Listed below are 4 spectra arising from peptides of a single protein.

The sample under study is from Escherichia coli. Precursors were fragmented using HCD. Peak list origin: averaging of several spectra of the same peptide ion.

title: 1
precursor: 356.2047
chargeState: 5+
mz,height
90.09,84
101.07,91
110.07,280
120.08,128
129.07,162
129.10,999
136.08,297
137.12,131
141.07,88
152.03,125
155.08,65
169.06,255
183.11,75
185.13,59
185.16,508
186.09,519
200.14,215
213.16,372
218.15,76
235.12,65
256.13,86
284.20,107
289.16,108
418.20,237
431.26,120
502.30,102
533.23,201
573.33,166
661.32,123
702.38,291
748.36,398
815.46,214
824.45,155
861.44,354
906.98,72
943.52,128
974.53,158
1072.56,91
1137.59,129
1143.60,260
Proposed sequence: DLGK[+8.0142]LVAEQIEAAGGVAK - 99%
Marked peaks: Q immonium = 101.07, y1-H2O = 129.10, y2-H2O = 200.14, y2 = 218.15, y5 = 431.26, y6 = 502.30, y7 = 573.33, y8 = 702.38, y9 = 815.46, y10 = 943.52, y11 = 1072.56, y12 = 1143.60

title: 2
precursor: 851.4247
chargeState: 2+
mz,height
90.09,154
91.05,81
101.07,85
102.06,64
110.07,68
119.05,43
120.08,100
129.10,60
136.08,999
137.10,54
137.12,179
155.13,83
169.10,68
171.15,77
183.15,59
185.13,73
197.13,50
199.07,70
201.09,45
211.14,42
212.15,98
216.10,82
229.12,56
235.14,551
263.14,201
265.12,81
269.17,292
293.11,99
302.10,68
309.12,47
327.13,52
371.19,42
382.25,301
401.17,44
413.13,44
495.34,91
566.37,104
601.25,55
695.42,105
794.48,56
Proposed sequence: VYESQDDAVEAILGGK[+8.0142] - 99%
Marked peaks: Q immonium = 101.07, E immonium = 102.06, Y immonium = 136.08, y1-H2O = 137.12, y1 = 155.13, AI internal = 185.13, EA internal = 201.09, y2 = 212.15, SQ internal = 216.10, VE internal = 229.12, a2 = 235.14, b2 = 263.14, YE-CO internal = 265.12, y3 = 269.17, YE internal = 293.11, DDA internal = 302.10, AVEA internal = 371.19, y4 = 382.25, DDAV internal = 401.17, y5 = 495.34, y6 = 566.37, y7 = 695.42, y8 = 794.48

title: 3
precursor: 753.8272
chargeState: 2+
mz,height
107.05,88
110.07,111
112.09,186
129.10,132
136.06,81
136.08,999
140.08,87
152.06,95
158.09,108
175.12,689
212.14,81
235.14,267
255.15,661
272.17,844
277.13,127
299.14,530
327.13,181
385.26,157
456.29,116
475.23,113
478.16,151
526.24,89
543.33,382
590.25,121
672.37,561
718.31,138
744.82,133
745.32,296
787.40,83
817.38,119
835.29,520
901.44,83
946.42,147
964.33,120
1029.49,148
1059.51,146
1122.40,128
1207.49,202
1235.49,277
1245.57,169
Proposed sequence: YYEQNDESALPR plus a sodium ion in place of a proton (+21.982 Da), site not determined - 99%
Marked peaks: R-NH3 immonium = 112.09, Y immonium = 136.08, y1-NH3 = 158.09, y1 = 175.12, y2-NH3 = 255.15, y2 = 272.17, a2 = 299.14, b2 = 327.13, y3 = 385.26, y4 = 456.29, b3 = 478.16, y5 = 543.33, y6 = 672.37, parent-H2O++ = 744.82, parent-NH3++ = 745.32, y7 = 787.40, b6 = 835.29, y8 = 901.44, b7 = 964.33, y9 = 1029.49, b9 = 1122.40, a10 = 1207.49, b10 = 1235.49

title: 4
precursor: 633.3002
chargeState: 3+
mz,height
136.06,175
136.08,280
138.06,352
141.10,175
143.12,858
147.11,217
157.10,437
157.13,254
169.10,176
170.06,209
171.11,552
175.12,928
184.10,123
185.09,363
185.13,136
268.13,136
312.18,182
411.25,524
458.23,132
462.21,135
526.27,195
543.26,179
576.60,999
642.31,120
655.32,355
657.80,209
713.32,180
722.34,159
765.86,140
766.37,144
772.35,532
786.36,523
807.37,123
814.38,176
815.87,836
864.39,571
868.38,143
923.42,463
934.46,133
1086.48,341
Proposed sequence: VAPSTQK[+100.0160]YHMEDVHR - 99%
Marked peaks: Y immonium = 136.08, AP-CO internal = 141.10, a2 = 143.12, PS-CO internal = 157.10, AP internal = 169.10, b2 = 171.11, y1 = 175.12, PS internal = 185.09, y2 = 312.18, y3 = 411.25, TQK[+100.0160] internal = 458.23, y7++ = 462.21, y4 = 526.27, y13+++ = 576.60, PSTQK[+100.0160] internal = 642.31, y5 = 655.32, y9++ = 657.80, y10-NH3++ = 713.32, y11++ = 772.35, y6 = 786.36, y12++ = 815.87, y13++ = 864.39, y7 = 923.42, y8 = 1086.48

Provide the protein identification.
Dihydroxy-acid dehydratase (ilvD, P05791).

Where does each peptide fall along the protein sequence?
DLGKLVAEQIEAAGGVAK (55-72), YYEQNDESALPR (246-257), VAPSTQKYHMEDVHR (314-328), VYESQDDAVEAILGGK (454-469).

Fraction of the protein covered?
Out of 616 residues, 61; that is 10%.